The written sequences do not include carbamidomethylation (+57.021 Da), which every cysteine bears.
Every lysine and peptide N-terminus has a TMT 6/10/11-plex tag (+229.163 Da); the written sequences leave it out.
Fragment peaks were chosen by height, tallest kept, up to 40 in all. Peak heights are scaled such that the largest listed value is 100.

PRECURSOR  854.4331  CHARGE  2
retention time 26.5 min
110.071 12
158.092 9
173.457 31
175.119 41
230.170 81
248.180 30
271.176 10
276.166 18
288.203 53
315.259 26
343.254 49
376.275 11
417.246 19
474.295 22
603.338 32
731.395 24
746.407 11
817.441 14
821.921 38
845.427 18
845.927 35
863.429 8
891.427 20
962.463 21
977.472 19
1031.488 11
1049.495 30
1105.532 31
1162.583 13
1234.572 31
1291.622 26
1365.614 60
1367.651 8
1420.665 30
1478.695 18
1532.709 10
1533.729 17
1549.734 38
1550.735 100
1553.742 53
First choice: LMEQCASLEELR
Match confidence: 99%
Chemical formula: C68[13C]4H123N18[15N]O24S2; Theoretical neutral mass: 1706.8534 Da; Mass error: -1.0 ppm; Bond coverage: 11 of 11; Protein match: Protein adenylyltransferase SelO, mitochondrial (SELENOO, Q9BVL4); Location: 480-491
Matched peaks: y1-NH3 (158.09), y1 (175.12), cleaved tag (230.17), y2-NH3 (271.18), y2 (288.20), a1 (315.26), b1 (343.25), y3 (417.25), b2 (474.30), b3 (603.34), b4 (731.40), y6 (746.41), y7 (817.44), precursor-H2O++ (845.43), precursor-NH3++ (845.93), a5 (863.43), b5 (891.43), b6 (962.46), y8 (977.47), b7-H2O (1031.49), b7 (1049.50), y9 (1105.53), b8 (1162.58), y10 (1234.57), b9 (1291.62), y11 (1365.61), b10 (1420.67)

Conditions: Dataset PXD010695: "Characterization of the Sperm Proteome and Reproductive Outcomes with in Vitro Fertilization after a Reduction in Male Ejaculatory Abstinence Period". Biological source: Homo sapiens. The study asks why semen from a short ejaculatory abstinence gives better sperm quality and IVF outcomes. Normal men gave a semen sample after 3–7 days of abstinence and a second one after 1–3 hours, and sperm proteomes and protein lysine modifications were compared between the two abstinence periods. The sample: material: sperm from semen; clinical group: normal. The peptides come from proteins digested with trypsin. Fragmentation by HCD; spectra measured on Orbitrap Fusion.